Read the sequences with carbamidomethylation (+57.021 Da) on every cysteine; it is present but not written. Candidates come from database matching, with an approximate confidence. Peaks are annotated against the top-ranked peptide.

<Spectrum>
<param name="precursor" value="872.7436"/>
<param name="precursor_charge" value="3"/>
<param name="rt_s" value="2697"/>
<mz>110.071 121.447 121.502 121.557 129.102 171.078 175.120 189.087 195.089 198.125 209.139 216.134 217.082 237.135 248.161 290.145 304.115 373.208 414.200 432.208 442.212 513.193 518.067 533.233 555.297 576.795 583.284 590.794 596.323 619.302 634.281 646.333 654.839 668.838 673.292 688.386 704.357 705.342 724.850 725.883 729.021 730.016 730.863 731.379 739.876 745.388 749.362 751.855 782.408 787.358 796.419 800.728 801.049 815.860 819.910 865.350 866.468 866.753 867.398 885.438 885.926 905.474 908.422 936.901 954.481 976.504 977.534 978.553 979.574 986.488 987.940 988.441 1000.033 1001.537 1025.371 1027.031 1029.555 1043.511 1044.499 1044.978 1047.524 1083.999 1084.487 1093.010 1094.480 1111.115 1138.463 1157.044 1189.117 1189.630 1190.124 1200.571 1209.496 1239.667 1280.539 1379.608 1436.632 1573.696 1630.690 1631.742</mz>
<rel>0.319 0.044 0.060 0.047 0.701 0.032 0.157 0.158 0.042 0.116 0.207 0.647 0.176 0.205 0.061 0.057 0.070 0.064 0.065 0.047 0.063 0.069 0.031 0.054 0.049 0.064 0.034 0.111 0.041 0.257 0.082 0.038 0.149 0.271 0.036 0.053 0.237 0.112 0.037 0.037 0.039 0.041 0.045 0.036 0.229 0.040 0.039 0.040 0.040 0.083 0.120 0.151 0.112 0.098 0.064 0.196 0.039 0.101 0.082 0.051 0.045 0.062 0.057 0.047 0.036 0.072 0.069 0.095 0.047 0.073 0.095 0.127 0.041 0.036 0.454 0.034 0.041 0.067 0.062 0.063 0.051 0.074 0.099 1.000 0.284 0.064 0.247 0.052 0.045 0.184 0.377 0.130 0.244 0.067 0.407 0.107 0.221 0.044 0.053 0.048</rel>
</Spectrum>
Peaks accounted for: H immonium at 110.071, y1 at 175.120, a2 at 189.087, internal-GH at 195.089, internal-SK-H2O at 198.125, internal-SK at 216.134, b2 at 217.082, y2 at 290.145, b3 at 304.115, b4-H2O at 414.200, b4 at 432.208, internal-PICA at 442.212, y8^2 at 513.193, y4 at 533.233, internal-PICAI at 555.297, b11^2 at 590.794, b12^2 at 619.302, y5 at 634.281, b13^2 at 668.838, b14^2 at 704.357, b15-H2O^2 at 730.863, b15^2 at 739.876, y14^2 at 787.358, b16^2 at 796.419, y15^2 at 815.860, y7 at 865.350, b9 at 986.488, y18^2 at 987.940, y18^2 13C at 988.441, y8 at 1025.371, b10 at 1043.511, y20-H2O^2 at 1083.999, y20-NH3^2 at 1084.487, y20^2 at 1093.010, y9 at 1138.463, y21^2 at 1157.044, y22^2 at 1200.571, y10 at 1209.496, y11 at 1280.539, y12 at 1379.608, y13 at 1436.632, y14 at 1573.696, y15 at 1630.690
Top hit: SESKPICAIGHGVAALCCATNEDR, probability 90%
Modified residues: only the fixed ones | Formula: C105H174N34O38S3 | Share of listed intensity explained: 60% | Backbone bonds with an ion: 17 of 23 | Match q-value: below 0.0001 | Measured neutral mass: 2615.209 Da | Order taken from the database: S1-E2, P5-I6, C7-I9, C18-A19, N21-E22

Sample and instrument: organism=Mus musculus. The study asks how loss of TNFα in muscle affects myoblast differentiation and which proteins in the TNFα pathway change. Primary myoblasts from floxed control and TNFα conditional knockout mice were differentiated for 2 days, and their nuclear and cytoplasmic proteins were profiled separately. Recorded for this sample: material: primary myoblasts; genotype: floxed control (Tnf flox); time: 2 days differentiation; extract: nuclear protein fraction. The protein sample was treated with trypsin for digestion. Setup: Orbitrap Exploris 480, HCD.